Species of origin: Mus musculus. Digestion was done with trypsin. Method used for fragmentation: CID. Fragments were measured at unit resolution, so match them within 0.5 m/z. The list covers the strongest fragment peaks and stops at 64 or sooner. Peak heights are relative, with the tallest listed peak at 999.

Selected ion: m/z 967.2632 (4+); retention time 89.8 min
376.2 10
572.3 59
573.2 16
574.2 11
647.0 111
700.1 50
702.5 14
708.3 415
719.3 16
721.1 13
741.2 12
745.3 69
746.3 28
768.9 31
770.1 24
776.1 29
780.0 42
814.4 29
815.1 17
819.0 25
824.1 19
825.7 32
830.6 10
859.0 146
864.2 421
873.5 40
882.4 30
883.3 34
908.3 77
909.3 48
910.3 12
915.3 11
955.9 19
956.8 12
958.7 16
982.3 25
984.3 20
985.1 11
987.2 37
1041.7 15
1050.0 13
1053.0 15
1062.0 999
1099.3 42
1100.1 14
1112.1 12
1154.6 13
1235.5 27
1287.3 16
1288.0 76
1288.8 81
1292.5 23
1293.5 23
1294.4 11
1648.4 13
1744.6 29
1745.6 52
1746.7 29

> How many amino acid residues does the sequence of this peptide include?
28 residues.

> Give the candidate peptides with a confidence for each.
(tmt)-STTLIYPTEYC(cam)SVPGGFNK(tmt)PPSEYFPVK(tmt), probability 0.99

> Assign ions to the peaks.
  1062.0 y(15)++
  864.2 y(5)-H2O+
  708.3 y(15)+++
  647.0 y(9)++
  908.3 b(6)+
  745.3 b(5)+
  572.3 y(3)+
  1745.6 b(27)++
  909.3 b(6)+ isotope
  882.4 y(5)+
  1744.6 b(13)+
  746.3 b(5)+ isotope
  1235.5 b(9)+
  1292.5 y(9)+
  1293.5 y(9)+ isotope
  719.3 y(4)+
  573.2 y(3)+ isotope

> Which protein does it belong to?
Proteasome activator complex subunit 4 (Psme4, Q5SSW2), residues 727 to 754.

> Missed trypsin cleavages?
No.